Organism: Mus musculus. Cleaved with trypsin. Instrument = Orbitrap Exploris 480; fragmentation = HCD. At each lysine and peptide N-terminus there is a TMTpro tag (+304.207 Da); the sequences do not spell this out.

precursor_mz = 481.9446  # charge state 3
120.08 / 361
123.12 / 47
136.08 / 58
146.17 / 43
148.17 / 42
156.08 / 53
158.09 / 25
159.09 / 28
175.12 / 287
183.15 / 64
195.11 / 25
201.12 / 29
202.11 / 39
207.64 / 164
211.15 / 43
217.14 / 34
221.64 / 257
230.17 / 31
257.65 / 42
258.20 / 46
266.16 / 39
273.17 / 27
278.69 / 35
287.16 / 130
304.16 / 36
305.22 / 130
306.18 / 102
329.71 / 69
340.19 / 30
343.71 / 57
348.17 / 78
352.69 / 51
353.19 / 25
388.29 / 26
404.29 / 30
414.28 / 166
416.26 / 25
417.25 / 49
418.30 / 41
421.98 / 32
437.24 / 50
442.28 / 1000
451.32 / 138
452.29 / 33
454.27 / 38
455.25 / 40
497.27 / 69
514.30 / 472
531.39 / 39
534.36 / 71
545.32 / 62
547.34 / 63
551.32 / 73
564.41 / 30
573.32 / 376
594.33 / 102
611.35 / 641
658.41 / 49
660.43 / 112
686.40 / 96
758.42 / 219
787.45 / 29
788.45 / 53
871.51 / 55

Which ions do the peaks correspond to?
175.12 (y(1)), 304.16 (y(2)), 417.25 (y(3)), 514.30 (y(4)), 257.65 (y(4)(2+)), 611.35 (y(5)), 306.18 (y(5)(2+)), 758.42 (y(6)), 871.51 (y(7)), 442.28 (b(1)), 221.64 (b(1)(2+)), 573.32 (b(2)), 287.16 (b(2)(2+)), 686.40 (b(3)), 343.71 (b(3)(2+)), 158.09 (y(1)-NH3), 497.27 (y(4)-NH3), 594.33 (y(5)-NH3), 414.28 (a(1)), 545.32 (a(2)), 658.41 (a(3)), 183.15 (int(PL-CO)), 195.11 (int(PP)), 211.15 (int(PL)), 340.19 (int(PLE)), 437.24 (int(PPLE)), 120.08 (F immonium), 305.22 (cleaved tag)

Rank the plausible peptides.
HMLFPPLER
Confidence in the match: 99%

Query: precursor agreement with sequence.
The error is +6.3 ppm, given a calculated m/z of 481.9416.

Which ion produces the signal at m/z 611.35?
The peak at m/z 611.35 is assigned to y(5), which represents the last 5 residues (PPLER), charge 1+.